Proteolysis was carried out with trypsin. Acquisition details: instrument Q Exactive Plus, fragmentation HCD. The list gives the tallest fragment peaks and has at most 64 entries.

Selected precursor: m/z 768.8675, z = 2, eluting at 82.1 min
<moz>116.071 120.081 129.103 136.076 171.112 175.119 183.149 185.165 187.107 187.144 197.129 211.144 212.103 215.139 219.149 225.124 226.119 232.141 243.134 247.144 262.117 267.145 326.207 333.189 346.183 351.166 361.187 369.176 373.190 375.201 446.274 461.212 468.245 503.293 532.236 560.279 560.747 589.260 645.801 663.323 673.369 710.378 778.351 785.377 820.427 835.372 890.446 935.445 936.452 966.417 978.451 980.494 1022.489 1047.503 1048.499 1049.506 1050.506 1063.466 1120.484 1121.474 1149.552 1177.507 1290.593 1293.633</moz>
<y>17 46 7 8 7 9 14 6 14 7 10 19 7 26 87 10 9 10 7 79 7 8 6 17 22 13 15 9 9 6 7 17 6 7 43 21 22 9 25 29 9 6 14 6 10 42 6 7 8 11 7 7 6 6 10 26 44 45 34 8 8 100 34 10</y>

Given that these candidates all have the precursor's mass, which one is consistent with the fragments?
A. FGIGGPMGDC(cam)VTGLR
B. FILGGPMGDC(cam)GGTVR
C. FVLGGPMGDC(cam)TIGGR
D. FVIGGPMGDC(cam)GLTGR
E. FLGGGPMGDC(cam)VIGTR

D: FVIGGPMGDC(cam)GLTGR.

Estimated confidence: confident, 99%
Ions assigned: 120.081 Imm-F; 171.112 internal IG; 175.119 y1; 187.144 internal LT-CO; 197.129 internal LT-H2O; 212.103 internal GGP; 215.139 internal LT; 219.149 a2; 232.141 y2; 247.144 b2; 333.189 y3; 446.274 y4; 503.293 y5; 532.236 y10(2+); 560.747 y11(2+); 589.260 y12(2+); 645.801 y13(2+); 663.323 y6; 778.351 y7; 835.372 y8; 966.417 y9; 1063.466 y10; 1120.484 y11; 1177.507 y12; 1290.593 y13
Probable second peptide in the scan: ELGSVNDFIVDGNR [z=2] - 243.134 b2; 346.183 y3; 461.212 y4; 560.279 y5; 820.427 y7; 1049.506 y9